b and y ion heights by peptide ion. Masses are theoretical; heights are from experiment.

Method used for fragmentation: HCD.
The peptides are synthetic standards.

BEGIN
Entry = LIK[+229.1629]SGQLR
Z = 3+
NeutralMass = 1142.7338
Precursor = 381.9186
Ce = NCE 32
peak_mz,I(rel),label
175.119,16,y1
227.175,4,b2
288.203,2,y2
416.262,3,y3
459.290,100,y6(2+)
473.283,9,y4
515.832,22,y7(2+)
560.315,23,y5
END

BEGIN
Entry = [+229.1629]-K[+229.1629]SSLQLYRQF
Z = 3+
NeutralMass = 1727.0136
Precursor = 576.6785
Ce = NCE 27
peak_mz,I(rel),label
166.086,20,y1
294.218,20,b1(2+)
337.734,10,b2(2+)
381.250,40,b3(2+)
437.792,40,b4(2+)
501.821,80,b5(2+)
558.363,100,b6(2+)
613.309,10,y4
639.895,50,b7(2+)
717.945,10,b8(2+)
726.393,20,y5
854.452,20,y6
1054.568,10,y8
END

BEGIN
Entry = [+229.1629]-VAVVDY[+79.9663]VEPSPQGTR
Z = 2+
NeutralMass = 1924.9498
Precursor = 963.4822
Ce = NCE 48
peak_mz,I(rel),label
175.119,32,y1
276.167,6,y2
329.239,94,b1
333.188,12,y3
400.276,100,b2
461.247,2,y4
499.344,38,b3
558.299,19,y5
598.413,10,b4
645.331,3,y6
713.440,30,b5
742.384,28,y7
871.427,1,y8
956.469,5,b6
970.495,1,y9
END

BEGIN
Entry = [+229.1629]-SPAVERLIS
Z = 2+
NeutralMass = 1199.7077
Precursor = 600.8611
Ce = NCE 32
peak_mz,I(rel),label
219.134,5,y2
317.202,58,b1
435.256,47,b6(2+)
442.764,2,y8(2+)
485.292,13,b3
488.319,15,y4
491.798,31,b7(2+)
548.340,74,b8(2+)
584.361,35,b4
617.362,3,y5
713.403,23,b5
716.430,3,y6
787.467,5,y7
884.520,100,y8
982.588,2,b7
END

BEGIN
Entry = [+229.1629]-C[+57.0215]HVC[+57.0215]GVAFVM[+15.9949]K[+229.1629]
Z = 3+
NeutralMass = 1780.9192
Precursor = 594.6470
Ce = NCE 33
peak_mz,I(rel),label
262.159,5,y2(2+)
264.134,12,b2(2+)
311.693,11,y3(2+)
313.668,11,b3(2+)
376.276,30,y1
385.228,5,y4(2+)
390.201,7,b1
393.683,32,b4(2+)
420.746,1,y5(2+)
422.194,100,b5(2+)
471.728,73,b6(2+)
507.247,79,b7(2+)
523.311,53,y2
527.260,43,b2
580.781,7,b8(2+)
622.380,28,y3
626.328,28,b3
769.448,18,y4
786.359,3,b4
840.485,14,y5
843.380,10,b5
942.449,9,b6
996.575,2,y7
1013.486,8,b7
1156.606,1,y8
1160.554,2,b8
END

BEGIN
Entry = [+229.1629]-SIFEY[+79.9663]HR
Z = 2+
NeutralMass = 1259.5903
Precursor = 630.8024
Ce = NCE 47
peak_mz,I(rel),label
175.119,100,y1
312.178,13,y2
317.202,53,b1
430.286,37,b2
555.208,12,y3
577.355,29,b3
684.250,4,y4
706.397,37,b4
831.319,5,y5
944.403,3,y6
949.427,3,b5
END

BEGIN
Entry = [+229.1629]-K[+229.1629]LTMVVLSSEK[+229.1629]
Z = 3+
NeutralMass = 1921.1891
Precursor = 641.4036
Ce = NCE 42
peak_mz,I(rel),label
294.218,13,b1(2+)
350.760,14,b2(2+)
376.276,41,y1
401.284,75,b3(2+)
466.804,100,b4(2+)
505.318,14,y2
516.338,68,b5(2+)
565.872,26,b6(2+)
587.428,11,b1
592.350,24,y3
622.414,5,b7(2+)
679.382,40,y4
700.512,5,b2
792.466,23,y5
801.560,10,b3
891.535,9,y6
932.600,12,b4
990.603,3,y7
1031.669,6,b5
1130.737,2,b6
END

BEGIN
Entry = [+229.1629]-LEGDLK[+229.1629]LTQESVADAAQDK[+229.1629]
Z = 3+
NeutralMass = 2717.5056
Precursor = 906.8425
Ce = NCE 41
peak_mz,I(rel),label
343.254,31,b1
376.276,100,y1
472.297,26,b2
491.303,28,y2
529.318,10,b3
557.847,31,b6(2+)
614.389,11,b7(2+)
619.361,20,y3
644.345,65,b4
664.913,11,b8(2+)
690.398,20,y4
728.942,17,b9(2+)
757.429,13,b5
761.435,35,y5
793.464,17,b10(2+)
836.980,23,b11(2+)
876.462,10,y6
886.514,11,b12(2+)
922.032,3,b13(2+)
947.500,19,y7
979.546,13,b14(2+)
1114.687,8,b6
1133.600,6,y9
END

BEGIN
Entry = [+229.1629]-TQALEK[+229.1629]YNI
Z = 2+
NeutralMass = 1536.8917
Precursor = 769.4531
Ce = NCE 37
peak_mz,I(rel),label
246.145,5,y2
331.218,100,b1
459.276,95,b2
530.314,99,b3
565.353,81,b6(2+)
643.398,74,b4
646.884,52,b7(2+)
703.906,73,b8(2+)
766.466,62,y4
772.440,98,b5
895.509,45,y5
1008.593,32,y6
1079.630,31,y7
1207.688,16,y8
END

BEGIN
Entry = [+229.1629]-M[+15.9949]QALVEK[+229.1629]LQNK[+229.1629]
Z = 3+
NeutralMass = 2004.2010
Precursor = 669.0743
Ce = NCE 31
peak_mz,I(rel),label
544.863,100,y5(2+)
618.377,50,y3
637.881,50,b7(2+)
750.979,50,y9(2+)
815.009,100,y10(2+)
END

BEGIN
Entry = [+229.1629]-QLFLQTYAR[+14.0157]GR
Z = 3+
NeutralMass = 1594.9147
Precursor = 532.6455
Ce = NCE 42
peak_mz,I(rel),label
120.081,73,immonium F
175.119,19,y1
232.140,16,y2
237.151,3,y4(2+)
318.682,4,y5(2+)
358.229,80,b1
369.206,5,y6(2+)
402.257,1,y3
433.236,5,y7(2+)
471.313,100,b2
473.294,4,y4
489.778,5,y8(2+)
563.312,10,y9(2+)
618.381,75,b3
619.854,10,y10(2+)
636.358,4,y5
711.409,4,b10(2+)
731.465,19,b4
737.405,6,y6
859.524,5,b5
865.464,3,y7
960.572,2,b6
978.548,3,y8
1125.616,2,y9
1238.700,1,y10
END

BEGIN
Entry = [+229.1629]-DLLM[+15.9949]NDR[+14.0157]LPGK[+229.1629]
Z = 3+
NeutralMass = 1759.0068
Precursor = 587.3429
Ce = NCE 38
peak_mz,I(rel),label
265.679,27,y3(2+)
322.221,3,y4(2+)
345.197,26,b1
376.276,10,y1
407.279,67,y5(2+)
433.297,17,y2
458.281,20,b2
464.793,2,y6(2+)
521.814,9,y7(2+)
530.350,100,y3
559.297,6,b7(2+)
571.365,26,b3
595.332,1,y8(2+)
615.839,1,b8(2+)
643.434,22,y4
692.876,1,b10(2+)
708.416,4,y10(2+)
718.401,4,b4
947.471,5,b6
1384.746,4,b10
END